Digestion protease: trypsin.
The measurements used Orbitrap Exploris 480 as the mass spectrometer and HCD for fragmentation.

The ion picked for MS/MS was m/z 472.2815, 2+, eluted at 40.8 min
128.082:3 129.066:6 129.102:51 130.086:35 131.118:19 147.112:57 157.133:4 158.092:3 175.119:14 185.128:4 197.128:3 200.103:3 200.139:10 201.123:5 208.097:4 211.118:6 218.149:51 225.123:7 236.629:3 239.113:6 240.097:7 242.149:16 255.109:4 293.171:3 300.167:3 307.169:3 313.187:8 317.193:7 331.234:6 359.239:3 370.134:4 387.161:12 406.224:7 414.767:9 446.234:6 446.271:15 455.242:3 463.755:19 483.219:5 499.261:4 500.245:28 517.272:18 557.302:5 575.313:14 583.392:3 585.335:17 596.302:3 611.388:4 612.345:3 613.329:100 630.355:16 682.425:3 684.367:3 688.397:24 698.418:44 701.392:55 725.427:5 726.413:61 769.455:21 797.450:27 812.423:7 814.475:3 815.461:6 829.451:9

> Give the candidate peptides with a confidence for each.
DRDILIAK, 0.99

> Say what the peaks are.
129.102 y1-H2O
130.086 y1-NH3
147.112 y1
157.133 internal-IA-CO
185.128 internal-IA
200.139 y2-H2O
201.123 y2-NH3
218.149 y2
255.109 b2-NH3
307.169 b5++
331.234 y3
370.134 b3-NH3
387.161 b3
414.767 y7++
483.219 b4-NH3
500.245 b4
585.335 a5
596.302 b5-NH3
613.329 b5
698.418 a6
726.413 b6
769.455 a7
797.450 b7

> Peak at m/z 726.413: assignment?
The ion b6 gives the peak at m/z 726.413; it corresponds to the first 6 residues (DRDILI), charge 1+.

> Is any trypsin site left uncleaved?
1, namely after R2.

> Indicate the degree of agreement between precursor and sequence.
With a calculated m/z of 472.2822, the error comes to -1.5 ppm.

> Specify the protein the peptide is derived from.
Plant synaptotagmin (Mp_4g19570, A0AAF6BBM6), residues 831 to 838; it is shared, with other genes numbering 1.